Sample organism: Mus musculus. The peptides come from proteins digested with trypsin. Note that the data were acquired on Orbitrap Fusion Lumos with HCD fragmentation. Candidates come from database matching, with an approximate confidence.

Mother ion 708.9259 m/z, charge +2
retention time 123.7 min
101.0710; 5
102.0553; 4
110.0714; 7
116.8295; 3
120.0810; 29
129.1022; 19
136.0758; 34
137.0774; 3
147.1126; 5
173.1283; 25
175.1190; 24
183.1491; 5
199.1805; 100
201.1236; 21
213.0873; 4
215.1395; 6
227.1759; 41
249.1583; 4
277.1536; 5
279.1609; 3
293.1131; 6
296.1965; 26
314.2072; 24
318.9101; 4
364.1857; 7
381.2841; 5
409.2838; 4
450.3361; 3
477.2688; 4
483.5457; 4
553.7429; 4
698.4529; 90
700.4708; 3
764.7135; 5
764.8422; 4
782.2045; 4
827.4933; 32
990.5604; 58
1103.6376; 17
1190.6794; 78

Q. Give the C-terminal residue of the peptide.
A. Residue: arginine (R).

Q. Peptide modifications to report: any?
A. Modifications to report: none.

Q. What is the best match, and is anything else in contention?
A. LISLYEPLLSLR
Probability correct: 0.99
Other candidates: none

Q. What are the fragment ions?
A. {"a2": 199.1805, "y6": 698.4529, "y10": 1190.6794, "y8": 990.5604, "b2": 227.1759, "imm. Y": 136.0758, "y7": 827.4933, "b3-H2O": 296.1965, "int(IS-CO)": 173.1283, "y1": 175.1190, "b3": 314.2072, "int(IS)": 201.1236, "y9": 1103.6376, "int(SLY)": 364.1857, "int(YE)": 293.1131, "int(LY)": 277.1536, "int(LY-CO)": 249.1583, "int(ISLY)": 477.2688, "imm. E": 102.0553, "b4-H2O": 409.2838, "imm. Y 13C": 137.0774}

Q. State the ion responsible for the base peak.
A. m/z 199.1805 represents a2, namely the first 2 residues (LI), charge 1+, minus CO.